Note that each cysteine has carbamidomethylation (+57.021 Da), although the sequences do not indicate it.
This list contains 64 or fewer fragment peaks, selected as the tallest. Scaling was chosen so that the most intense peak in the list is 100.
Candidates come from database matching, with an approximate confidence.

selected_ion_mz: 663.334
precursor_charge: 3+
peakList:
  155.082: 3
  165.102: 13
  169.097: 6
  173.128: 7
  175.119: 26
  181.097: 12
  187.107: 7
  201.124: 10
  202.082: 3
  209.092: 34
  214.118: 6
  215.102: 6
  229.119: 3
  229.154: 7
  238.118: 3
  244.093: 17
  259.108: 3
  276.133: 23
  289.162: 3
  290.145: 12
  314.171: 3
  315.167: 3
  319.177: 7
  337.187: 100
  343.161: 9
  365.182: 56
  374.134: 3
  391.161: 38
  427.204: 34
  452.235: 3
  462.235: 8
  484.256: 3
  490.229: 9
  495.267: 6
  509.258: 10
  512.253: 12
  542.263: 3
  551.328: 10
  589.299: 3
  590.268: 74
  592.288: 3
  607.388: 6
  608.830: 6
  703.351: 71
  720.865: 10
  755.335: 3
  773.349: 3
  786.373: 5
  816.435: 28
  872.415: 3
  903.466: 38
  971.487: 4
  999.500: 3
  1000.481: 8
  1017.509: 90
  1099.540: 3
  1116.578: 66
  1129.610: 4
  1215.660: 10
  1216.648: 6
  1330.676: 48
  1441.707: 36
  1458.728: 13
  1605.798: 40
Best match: EPGVFQDVVNSLLYHDR
Chance of being right: 0.99
Protein's organism: Nematostella vectensis
Fragment matches: 155.082 (int PG), 173.128 (int SL-CO), 175.119 (y1), 187.107 (int DV-CO), 201.124 (int SL), 202.082 (int NS), 209.092 (b2-H2O), 214.118 (int VN), 215.102 (int DV), 244.093 (int QD), 276.133 (int FQ), 290.145 (y2), 314.171 (int DVV), 315.167 (int NSL), 343.161 (int QDV), 365.182 (b4-H2O), 391.161 (int FQD), 427.204 (y3), 452.235 (y7^2+), 490.229 (int VFQD), 509.258 (y8^2+), 512.253 (b5-H2O), 590.268 (y4), 703.351 (y5), 720.865 (y12-H2O^2+), 755.335 (b7-H2O), 773.349 (b7), 816.435 (y6), 872.415 (b8), 903.466 (y7), 971.487 (b9), 999.500 (y8-H2O), 1000.481 (y8-NH3), 1017.509 (y8), 1116.578 (y9), 1330.676 (y11), 1441.707 (y12-NH3), 1458.728 (y12), 1605.798 (y13)

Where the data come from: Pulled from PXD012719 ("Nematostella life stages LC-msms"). The biological source of the sample is Nematostella vectensis. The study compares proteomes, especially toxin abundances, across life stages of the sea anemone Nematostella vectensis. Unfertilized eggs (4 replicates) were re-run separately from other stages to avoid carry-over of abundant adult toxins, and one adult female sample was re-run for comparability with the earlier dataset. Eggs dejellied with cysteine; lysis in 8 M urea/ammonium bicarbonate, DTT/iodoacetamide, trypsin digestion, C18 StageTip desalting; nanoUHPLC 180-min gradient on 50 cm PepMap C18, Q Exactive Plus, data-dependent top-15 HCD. The digestion used trypsin. Note that fragments of known charge are reported as if singly charged.